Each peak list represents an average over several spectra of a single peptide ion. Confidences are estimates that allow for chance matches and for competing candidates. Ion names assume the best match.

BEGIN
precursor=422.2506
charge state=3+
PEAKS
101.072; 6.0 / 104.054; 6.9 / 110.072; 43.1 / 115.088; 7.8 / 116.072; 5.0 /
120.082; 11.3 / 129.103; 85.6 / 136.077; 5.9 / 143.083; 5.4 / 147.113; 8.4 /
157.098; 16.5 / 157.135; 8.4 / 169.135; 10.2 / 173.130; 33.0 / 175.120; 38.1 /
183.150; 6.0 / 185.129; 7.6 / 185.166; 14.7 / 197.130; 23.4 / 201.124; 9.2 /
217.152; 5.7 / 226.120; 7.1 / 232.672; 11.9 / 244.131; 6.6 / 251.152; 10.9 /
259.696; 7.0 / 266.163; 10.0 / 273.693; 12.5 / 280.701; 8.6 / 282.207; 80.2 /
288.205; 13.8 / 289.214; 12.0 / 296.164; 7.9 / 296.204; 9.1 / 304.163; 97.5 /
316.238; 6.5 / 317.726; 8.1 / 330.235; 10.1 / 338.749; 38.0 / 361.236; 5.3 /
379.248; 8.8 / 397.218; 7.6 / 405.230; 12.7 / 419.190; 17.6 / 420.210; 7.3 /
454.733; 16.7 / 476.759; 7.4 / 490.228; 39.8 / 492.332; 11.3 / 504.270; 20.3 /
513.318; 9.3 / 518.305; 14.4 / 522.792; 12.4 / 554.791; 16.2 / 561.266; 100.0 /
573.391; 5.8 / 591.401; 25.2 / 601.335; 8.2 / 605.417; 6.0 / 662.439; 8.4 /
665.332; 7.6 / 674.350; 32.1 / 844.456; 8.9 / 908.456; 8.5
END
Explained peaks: {"y1": 175.120, "y2": 304.163, "y3": 419.190, "y4": 490.228, "y5": 561.266, "y6": 674.350, "b2": 266.163, "b3": 379.248, "b4": 492.332, "b5": 591.401, "b5 2+": 296.204, "b3-H2O": 361.236, "b5-H2O": 573.391, "imm H": 110.072}
Suggested sequence: HKILVIAADER
Match probability: 0.99
Modifications: none
Formula: C56H97N17O16
Bonds covered: 9 of 10
Protein match: Protein/nucleic acid deglycase 1 (hchA, P31658)
Protein positions: 49-59

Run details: The analysed material came from Escherichia coli. The method of fragmentation was HCD.